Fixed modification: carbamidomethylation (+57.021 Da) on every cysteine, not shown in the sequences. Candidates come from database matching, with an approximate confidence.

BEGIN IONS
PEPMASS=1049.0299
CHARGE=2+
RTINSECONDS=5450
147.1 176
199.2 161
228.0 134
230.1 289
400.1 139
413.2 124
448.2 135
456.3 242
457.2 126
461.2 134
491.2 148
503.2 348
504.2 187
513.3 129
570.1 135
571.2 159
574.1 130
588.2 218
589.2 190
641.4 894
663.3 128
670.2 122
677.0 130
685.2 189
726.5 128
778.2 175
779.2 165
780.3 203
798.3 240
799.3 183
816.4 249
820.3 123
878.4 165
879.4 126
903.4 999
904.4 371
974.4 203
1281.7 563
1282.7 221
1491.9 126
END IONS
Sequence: TGAMSTGPLPPLAPEGESVASK - 0.90
PTMs: none
Molecular formula: C90H149N23O32S
Calculated monoisotopic mass: 2096.0460 Da
Precursor mass error: -0.3 ppm
Cleavages seen: 8 of 21
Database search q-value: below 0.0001
Observed mass: 2096.045 Da
Annotation: y9 (903.4); y13++ (641.4); y13 (1281.7); y9 isotope (904.4); b3 (230.1); b9 (816.4); b9-H2O (798.3); y13 isotope (1282.7); b7-H2O (588.2); y10 (974.4); b8-H2O (685.2); y1 (147.1); y5 (491.2); b5 (448.2); y15 (1491.9)

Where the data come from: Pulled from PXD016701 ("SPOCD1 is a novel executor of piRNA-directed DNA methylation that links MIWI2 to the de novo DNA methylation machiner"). Species: Mus musculus. The sample: material: foetal testis; time: embryonic day 16.5; genotype: wild type; treatment: benzonase; extract: anti-HA immunoprecipitation. Proteins were subjected to digestion with trypsin. MS instrument: Orbitrap Fusion Lumos | fragmentation: HCD. Fragment tolerance: 0.5 m/z.